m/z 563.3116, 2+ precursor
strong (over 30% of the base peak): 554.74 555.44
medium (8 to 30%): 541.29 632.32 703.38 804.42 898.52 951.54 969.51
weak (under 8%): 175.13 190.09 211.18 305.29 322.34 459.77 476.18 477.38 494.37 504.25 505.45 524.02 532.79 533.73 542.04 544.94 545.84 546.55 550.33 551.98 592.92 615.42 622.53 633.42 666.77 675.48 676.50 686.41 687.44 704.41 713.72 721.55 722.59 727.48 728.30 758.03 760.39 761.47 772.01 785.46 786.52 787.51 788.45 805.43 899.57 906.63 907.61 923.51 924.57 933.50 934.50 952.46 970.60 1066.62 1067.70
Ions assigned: 554.74: prec-H2O²⁺; 804.42: b7; 969.51: y8; 951.54: b8; 898.52: y7; 703.38: b6; 632.32: b5; 785.46: y6; 970.60: y8 13C; 923.51: a8; 805.43: b7 13C; 504.25: b4; 175.13: y1; 899.57: y7 13C; 686.41: b6-NH3; 633.42: b5 13C; 494.37: y4; 704.41: b6 13C; 934.50: b8-NH3; 933.50: b8-H2O
Match: RAIYQATFR
Certainty: confident
PTMs: none
Mass error: -0.4 ppm
Share of listed intensity explained: 51%
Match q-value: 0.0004
Order taken from the database: none

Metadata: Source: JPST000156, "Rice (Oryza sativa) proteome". In terms of species, the sample is from Oryza sativa. Recorded for this sample: material: undifferentiated cultured cells; extract: tryptic digest. For digestion, trypsin was used. The measurements were made on LTQ Orbitrap. Low-resolution MS/MS; allow 0.5 m/z on fragment masses.